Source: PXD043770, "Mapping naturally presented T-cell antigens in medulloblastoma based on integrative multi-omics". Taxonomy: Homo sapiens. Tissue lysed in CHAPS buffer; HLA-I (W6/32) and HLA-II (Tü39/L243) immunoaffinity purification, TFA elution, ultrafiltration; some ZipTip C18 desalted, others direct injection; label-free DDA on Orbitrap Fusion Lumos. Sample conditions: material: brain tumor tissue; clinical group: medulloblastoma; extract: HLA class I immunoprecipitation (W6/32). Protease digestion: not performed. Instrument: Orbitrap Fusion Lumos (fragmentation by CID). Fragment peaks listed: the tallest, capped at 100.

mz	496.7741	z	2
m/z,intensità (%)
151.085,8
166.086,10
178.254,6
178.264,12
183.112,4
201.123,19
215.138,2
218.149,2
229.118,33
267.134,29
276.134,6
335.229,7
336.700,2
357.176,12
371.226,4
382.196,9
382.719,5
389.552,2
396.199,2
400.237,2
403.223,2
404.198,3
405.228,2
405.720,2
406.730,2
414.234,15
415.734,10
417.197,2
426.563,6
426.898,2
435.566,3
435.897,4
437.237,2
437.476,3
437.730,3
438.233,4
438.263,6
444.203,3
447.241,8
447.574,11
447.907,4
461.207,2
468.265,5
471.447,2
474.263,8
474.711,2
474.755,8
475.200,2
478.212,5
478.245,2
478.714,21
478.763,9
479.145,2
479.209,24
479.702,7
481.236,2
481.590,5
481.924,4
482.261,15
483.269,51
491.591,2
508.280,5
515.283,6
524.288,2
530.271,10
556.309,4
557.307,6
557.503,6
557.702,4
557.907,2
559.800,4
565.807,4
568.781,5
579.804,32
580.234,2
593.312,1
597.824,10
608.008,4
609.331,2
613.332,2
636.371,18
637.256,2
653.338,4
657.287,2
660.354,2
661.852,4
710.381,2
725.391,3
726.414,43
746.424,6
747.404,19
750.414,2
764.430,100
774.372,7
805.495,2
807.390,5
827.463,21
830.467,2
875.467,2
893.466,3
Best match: VEQKAGITF (prob. 99%)
Modifications: none | Calculated monoisotopic mass: 991.5338 Da | Bond coverage: 8 of 8 | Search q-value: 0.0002 | Taxon: Homo sapiens | Residues the ladder does not order: none
Ions assigned:
- y1+, 166.086
- a2+, 201.123
- internal IT, 215.138
- b2+, 229.118
- y2+, 267.134
- b3+, 357.176
- y7++, 382.719
- b8-H2O++, 405.228
- b8-NH3++, 405.720
- b8++, 414.234
- y4+, 437.237
- y8-H2O++, 438.233
- y8++, 447.241
- y5+, 508.280
- b5+, 556.309
- b6+, 613.332
- y6+, 636.371
- b7+, 726.414
- y7-H2O+, 746.424
- y7-NH3+, 747.404
- y7+, 764.430
- b8+, 827.463
- y8-H2O+, 875.467
- y8+, 893.466